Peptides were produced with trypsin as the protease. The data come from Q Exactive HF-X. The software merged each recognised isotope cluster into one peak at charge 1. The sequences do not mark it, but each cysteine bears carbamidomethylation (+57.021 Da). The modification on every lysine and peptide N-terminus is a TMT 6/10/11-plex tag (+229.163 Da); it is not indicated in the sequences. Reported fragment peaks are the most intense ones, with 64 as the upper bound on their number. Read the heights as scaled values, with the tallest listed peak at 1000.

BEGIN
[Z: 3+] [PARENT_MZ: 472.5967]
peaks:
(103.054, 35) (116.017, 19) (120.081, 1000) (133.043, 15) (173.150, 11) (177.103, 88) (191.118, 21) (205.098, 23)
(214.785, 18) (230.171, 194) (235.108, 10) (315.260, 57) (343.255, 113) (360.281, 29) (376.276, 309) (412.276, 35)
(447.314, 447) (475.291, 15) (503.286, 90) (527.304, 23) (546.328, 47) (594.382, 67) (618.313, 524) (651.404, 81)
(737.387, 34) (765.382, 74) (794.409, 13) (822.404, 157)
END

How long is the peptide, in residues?
The peptide has 8 residues.

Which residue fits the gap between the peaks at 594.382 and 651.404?
With a residue mass of 57.021, glycine (G) matches the gap of 57.022.

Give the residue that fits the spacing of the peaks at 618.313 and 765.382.
That is a gap of 147.069, so it matches phenylalanine (F) (residue mass 147.068).

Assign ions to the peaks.
376.276 -> y1, 447.314 -> y2, 594.382 -> y3, 651.404 -> y4, 343.255 -> b1, 503.286 -> b2, 618.313 -> b3, 765.382 -> b4, 822.404 -> b5, 315.260 -> a1, 475.291 -> a2, 737.387 -> a4, 794.409 -> a5, 177.103 -> int(FG-CO), 205.098 -> int(FG), 120.081 -> immonium F, 133.043 -> immonium C(cam), 230.171 -> cleaved tag

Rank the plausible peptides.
{"ICDFGFAK": "fairly confident", "LCDFGFAK": "doubtful"}
The I/L forms fit the peaks equally well.

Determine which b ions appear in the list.
b1, b2, b3, b4 and b5.